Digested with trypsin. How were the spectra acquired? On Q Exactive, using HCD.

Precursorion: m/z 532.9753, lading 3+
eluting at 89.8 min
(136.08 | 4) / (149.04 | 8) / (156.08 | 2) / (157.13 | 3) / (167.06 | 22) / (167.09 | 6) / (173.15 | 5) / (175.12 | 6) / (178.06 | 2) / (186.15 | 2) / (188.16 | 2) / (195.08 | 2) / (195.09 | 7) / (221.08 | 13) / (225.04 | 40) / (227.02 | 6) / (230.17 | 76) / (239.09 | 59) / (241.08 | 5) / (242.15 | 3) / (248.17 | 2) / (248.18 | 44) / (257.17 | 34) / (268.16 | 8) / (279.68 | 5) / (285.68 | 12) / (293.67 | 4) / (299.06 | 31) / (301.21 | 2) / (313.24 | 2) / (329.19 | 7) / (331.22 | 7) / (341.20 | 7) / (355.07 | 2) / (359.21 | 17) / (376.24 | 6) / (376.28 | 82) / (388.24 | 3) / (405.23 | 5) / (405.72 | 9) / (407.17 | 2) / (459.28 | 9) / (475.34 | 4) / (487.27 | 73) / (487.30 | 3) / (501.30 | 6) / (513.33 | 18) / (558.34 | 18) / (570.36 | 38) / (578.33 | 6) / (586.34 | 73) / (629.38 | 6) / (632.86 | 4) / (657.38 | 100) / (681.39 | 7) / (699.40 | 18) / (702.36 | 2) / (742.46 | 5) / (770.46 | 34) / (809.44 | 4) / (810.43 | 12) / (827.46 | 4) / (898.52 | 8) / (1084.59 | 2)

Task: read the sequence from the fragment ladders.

The precursor's neutral mass is 1595.904 Da, given m/z 532.9753 and charge 3+.

The y ladder begins at 19.018 (water plus a proton) and is read from the C-terminus:
y1 376.28: +357.26 = K(+229.16)
y2 513.33: +137.05 = H
y3 570.36: +57.03 = G
y4 699.40: +129.04 = E
y5 827.46: +128.06 = Q
Difference between MH+ and the last y ion: 769.45 = a stretch of undetermined residues

b series, N-terminal residue first, counted from a proton (1.007):
b1 359.21: +358.20 = E with the terminal +229.16
b2 487.27: +128.06 = Q
b3 586.34: +99.07 = V
b4 657.38: +71.04 = A
b5 770.46: +113.08 = L/I
b6 898.52: +128.06 = Q
b ion 1084.59: +186.07 = a mass that would fit W, or A + D, or E + G
Delta mass, final b ion to full peptide (MH+ minus water): 494.31 = a mass that would fit H + K(+229.16)

Answer: the peptide is (tmt)-EQVALQEGHK(tmt), with calculated mass 1595.904 Da. Telling L from I takes more than these masses.

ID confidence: secure
Assigned peaks: int. GH-CO (167.09), int. GH (195.09), intact tag (230.17), int. LQ (242.15), y2²⁺ (257.17), y3²⁺ (285.68), a1 (331.22), y4-H2O²⁺ (341.20), b1 (359.21), y1 (376.28), y5-H2O²⁺ (405.23), y5-NH3²⁺ (405.72), a2 (459.28), b2 (487.27), y2 (513.33), a3 (558.34), y3 (570.36), b3 (586.34), a4 (629.38), b4 (657.38), y4-H2O (681.39), y4 (699.40), a5 (742.46), b5 (770.46), y5-H2O (809.44), y5-NH3 (810.43), y5 (827.46), b6 (898.52), b8 (1084.59)